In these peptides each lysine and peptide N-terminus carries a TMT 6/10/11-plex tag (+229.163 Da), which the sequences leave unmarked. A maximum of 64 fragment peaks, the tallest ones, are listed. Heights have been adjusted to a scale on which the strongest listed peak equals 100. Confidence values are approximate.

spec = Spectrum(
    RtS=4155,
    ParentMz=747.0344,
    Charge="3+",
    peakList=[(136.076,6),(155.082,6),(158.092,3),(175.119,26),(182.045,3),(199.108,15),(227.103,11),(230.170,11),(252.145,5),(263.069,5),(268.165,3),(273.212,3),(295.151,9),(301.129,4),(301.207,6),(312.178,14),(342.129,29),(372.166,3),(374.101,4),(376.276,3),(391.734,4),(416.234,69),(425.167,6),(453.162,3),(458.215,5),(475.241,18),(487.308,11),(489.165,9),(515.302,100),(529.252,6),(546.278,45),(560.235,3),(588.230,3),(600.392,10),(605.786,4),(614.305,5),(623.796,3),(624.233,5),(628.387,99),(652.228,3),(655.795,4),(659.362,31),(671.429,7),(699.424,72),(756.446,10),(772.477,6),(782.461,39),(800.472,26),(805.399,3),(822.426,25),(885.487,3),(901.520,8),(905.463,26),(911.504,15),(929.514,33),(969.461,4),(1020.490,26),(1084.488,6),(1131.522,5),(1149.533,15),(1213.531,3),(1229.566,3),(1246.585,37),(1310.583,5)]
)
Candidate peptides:
  ADVLATEPEDM(+15.99)YIAYHR (near certain, 99%)
Elemental formula: C96[13C]4H152N23[15N]O32S; Calculated monoisotopic mass: 2238.0830 Da; Bond coverage: 16 of 16; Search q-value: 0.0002; Order not fixed by the main ion series: none
Explained peaks: {"Imm-Y": 136.08, "y1-NH3": 158.09, "y1": 175.12, "internal EP-CO": 199.11, "internal EP": 227.10, "whole tag": 230.17, "internal DM(+15.99)": 263.07, "a1": 273.21, "y2-NH3": 295.15, "internal YH": 301.13, "b1": 301.21, "y2": 312.18, "internal PED": 342.13, "internal AYH": 372.17, "b2": 416.23, "y3-NH3": 458.22, "y3": 475.24, "a3": 487.31, "internal PEDM(+15.99)": 489.17, "b3": 515.30, "y4-NH3": 529.25, "y4": 546.28, "a4": 600.39, "y10-CH4SO^2": 623.80, "b4": 628.39, "internal PEDM(+15.99)Y": 652.23, "y10^2": 655.80, "y5": 659.36, "a5": 671.43, "b5": 699.42, "a6": 772.48, "b6-H2O": 782.46, "b6": 800.47, "y6-NH3": 805.40, "y6": 822.43, "a7": 901.52, "y7-CH4SO": 905.46, "b7-H2O": 911.50, "b7": 929.51, "y7": 969.46, "y8-CH4SO": 1020.49, "y8": 1084.49, "y9-CH4SO": 1149.53, "y9": 1213.53, "y10-CH4SO": 1246.59, "y10": 1310.58}

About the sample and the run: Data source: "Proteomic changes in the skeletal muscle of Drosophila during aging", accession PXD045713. Sample species: Drosophila melanogaster. Sample details: run type: fraction series; strain: w1118; material: thorax (skeletal muscle), male; mixed conditions: age 1 week and 8 weeks; fraction: 8. Cleavage enzyme: trypsin. The fragmentation method was HCD, and the measurements were made on Orbitrap Fusion.